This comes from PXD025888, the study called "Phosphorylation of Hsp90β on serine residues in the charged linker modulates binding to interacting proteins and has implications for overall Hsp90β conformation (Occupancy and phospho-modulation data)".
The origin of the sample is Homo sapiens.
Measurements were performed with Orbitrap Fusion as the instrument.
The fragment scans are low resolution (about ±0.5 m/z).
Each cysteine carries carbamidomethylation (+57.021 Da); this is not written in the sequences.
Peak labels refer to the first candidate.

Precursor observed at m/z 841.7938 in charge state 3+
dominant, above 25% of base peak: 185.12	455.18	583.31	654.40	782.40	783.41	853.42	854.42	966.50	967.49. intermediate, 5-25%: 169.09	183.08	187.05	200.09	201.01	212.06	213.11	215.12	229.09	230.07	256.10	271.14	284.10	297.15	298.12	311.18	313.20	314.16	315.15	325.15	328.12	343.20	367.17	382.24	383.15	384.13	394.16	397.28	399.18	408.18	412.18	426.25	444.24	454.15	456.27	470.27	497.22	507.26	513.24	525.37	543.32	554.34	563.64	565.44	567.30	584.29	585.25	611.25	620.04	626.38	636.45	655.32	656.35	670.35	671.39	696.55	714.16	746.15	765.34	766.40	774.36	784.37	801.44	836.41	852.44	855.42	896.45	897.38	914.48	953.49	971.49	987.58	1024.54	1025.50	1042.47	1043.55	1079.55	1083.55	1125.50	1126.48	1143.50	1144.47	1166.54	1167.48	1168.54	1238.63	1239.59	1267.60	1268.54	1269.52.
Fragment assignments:
| m/z | ion |
|---|---|
| 185.12 | y_1 +R[Label:13C(6)15N(4)] |
| 256.10 | y_2 +A |
| 384.13 | y_3 +Q |
| 455.18 | y_4 +A |
| 583.31 | y_5 +Q |
| 654.40 | y_6 +A |
| 782.40 | y_7 +Q |
| 853.42 | y_8 +A |
| 966.50 | y_9 +L |
| 1079.55 | y_10 +L |
| 1166.54 | y_11 +S |
| 1267.60 | y_12 +T |
| 230.07 | b_3 +AGT |
| 343.20 | b_4 +L |
| 444.24 | b_5 +T |
| 543.32 | b_6 +V |
| 801.44 | b_8 +EE |
| 914.48 | b_9 +L |
| 971.49 | b_10 +G |
| 1042.47 | b_11 +A |
| 1143.50 | b_12 +T |
| 367.17 | y_3-NH3 |
| 765.34 | y_7-NH3 |
| 212.06 | b_3-H2O |
| 325.15 | b_4-H2O |
| 896.45 | b_9-H2O |
| 953.49 | b_10-H2O |
| 1024.54 | b_11-H2O |
| 1238.63 | b_13-H2O |
| 670.35 | b_14-H2O++ |
| 1125.50 | b_12-H2O or b_23-H2O++ |
| 456.27 | y_4 iso1 |
| 584.29 | y_5 iso1 |
| 655.32 | y_6 iso1 |
| 783.41 | y_7 iso1 |
| 854.42 | y_8 iso1 |
| 897.38 | b_9-H2O iso1 |
| 967.49 | y_9 iso1 |
| 1025.50 | b_11-H2O iso1 |
| 1144.47 | b_12 iso1 |
| 1167.48 | y_11 iso1 |
| 1268.54 | y_12 iso1 |
Possible identities:
1) AGTLTVEELGATLTSLLAQAQAQAR[Label:13C(6)15N(4)] [very strong]
Modifications: a heavy SILAC label on R25
Calculated monoisotopic mass: 2522.3579 Da
Error: +0.6 ppm
From protein: Epiplakin (EPPK1, P58107)